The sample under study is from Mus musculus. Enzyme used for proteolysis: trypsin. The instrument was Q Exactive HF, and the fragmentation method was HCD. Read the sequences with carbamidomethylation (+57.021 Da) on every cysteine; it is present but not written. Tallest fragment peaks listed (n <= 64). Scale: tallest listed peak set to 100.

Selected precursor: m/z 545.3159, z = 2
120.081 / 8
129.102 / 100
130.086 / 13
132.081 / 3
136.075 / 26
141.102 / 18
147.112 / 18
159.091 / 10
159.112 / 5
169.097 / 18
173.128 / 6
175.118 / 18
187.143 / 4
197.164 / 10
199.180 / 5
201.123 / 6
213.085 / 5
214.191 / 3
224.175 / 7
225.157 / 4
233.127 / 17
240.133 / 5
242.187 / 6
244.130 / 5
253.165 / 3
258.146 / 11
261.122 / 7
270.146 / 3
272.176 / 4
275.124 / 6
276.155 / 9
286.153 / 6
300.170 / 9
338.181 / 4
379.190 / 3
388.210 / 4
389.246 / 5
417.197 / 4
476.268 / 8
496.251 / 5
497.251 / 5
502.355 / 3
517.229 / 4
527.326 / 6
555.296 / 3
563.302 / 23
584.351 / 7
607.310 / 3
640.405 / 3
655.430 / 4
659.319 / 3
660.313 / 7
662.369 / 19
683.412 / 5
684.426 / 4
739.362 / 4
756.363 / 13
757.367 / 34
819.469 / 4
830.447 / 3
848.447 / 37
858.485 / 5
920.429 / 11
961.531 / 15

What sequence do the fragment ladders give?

The precursor has m/z 545.3159 and charge 2+, which gives a neutral mass of 1088.617 Da.

In the y series, reading runs from the C-terminus and begins at water plus a proton (19.018):
y1 147.112: +128.094 = K
y2 276.155: +129.043 = E
y4 476.268: +200.113 = a gap that could be L/I + S, or T + V
y5 563.302: +87.034 = S
y6 662.369: +99.067 = V
y7 848.447: +186.078 = W
y8 961.531: +113.084 = L/I
Last y ion to whole peptide (MH+): 128.09 = K

b-ion series, N-terminus onward, starting at 1.007 (a proton):
b2 242.187: +241.180 = a gap that could be K + L/I
b4 527.326: +285.139 = a gap that could be E + R, or V + W

Partial sequence: KLWVS[200.113]EK. Mass does not tell L from I, so L stands for either.

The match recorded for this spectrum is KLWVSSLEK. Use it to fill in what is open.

The gap of 200.113 is SL, calculated 200.116.
Its calculated mass is 1088.623 Da, and the precursor gives 1088.617.

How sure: 99%
Peaks accounted for:
129.102,y1-H2O
848.447,y7
563.302,y5
662.369,y6
147.112,y1
961.531,y8
130.086,y1-NH3
258.146,y2-H2O
159.091,imm W
276.155,y2
476.268,y4
224.175,b2-H2O
242.187,b2
527.326,b4
417.197,internal-SSLE
225.157,b2-NH3
214.191,a2